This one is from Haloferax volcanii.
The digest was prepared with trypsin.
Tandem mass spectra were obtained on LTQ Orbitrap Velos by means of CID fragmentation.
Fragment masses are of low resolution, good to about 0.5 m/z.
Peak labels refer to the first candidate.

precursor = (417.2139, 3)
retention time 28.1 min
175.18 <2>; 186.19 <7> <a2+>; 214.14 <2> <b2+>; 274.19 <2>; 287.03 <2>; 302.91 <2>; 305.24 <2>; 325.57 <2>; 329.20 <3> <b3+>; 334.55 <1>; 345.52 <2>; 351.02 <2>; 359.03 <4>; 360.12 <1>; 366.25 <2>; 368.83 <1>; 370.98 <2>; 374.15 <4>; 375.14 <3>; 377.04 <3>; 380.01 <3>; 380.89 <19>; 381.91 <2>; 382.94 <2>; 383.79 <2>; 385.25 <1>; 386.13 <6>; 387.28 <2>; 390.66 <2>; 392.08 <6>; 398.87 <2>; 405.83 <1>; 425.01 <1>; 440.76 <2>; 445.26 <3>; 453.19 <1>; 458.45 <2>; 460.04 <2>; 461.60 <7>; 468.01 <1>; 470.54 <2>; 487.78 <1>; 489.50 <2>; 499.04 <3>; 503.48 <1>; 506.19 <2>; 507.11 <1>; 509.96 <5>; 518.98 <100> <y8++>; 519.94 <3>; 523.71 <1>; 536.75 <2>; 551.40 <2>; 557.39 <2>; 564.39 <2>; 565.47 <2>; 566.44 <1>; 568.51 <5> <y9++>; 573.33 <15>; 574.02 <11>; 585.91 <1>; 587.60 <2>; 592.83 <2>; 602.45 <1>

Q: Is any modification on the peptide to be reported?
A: No.

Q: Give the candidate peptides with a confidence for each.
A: NVDEARQYVR
Match probability: 98%